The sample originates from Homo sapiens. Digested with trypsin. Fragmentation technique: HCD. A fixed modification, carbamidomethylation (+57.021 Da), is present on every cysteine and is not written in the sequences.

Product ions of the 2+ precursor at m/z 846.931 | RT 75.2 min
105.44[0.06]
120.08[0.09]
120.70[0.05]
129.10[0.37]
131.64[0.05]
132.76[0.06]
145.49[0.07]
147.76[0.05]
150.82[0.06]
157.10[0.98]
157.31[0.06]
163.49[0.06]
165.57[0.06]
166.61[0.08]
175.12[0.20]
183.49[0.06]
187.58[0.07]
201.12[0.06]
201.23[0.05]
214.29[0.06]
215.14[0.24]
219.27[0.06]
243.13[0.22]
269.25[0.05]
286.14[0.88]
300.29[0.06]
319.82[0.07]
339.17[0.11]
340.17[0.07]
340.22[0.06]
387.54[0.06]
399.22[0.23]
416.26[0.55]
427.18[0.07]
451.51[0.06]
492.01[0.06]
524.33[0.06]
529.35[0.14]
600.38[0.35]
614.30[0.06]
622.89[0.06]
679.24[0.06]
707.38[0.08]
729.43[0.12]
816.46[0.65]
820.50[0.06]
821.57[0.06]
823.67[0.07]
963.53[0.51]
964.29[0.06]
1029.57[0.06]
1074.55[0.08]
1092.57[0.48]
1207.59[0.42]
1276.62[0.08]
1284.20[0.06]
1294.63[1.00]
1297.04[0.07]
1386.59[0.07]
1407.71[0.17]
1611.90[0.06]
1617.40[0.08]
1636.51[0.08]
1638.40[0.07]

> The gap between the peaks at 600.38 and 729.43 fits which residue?
For a gap of 129.05, the match is glutamate (E), with residue mass 129.04.

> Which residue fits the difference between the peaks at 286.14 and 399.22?
Here the gap is 113.08, a match for leucine or isoleucine (L/I) with its residue mass of 113.08.

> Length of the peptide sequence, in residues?
Residues: 15.

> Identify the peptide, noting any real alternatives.
  (+43.01)-LEISDEFSEAIGALR (high)

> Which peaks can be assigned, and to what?
120.08 -> immonium F, 129.10 -> a1+, 157.10 -> b1+, 175.12 -> y1+, 201.12 -> IS internal, 215.14 -> EI-CO internal, 243.13 -> EI internal, 286.14 -> b2+, 399.22 -> b3+, 416.26 -> y4+, 529.35 -> y5+, 600.38 -> y6+, 729.43 -> y7+, 816.46 -> y8+, 963.53 -> y9+, 1074.55 -> y10-H2O+, 1092.57 -> y10+, 1207.59 -> y11+, 1276.62 -> y12-H2O+, 1294.63 -> y12+, 1407.71 -> y13+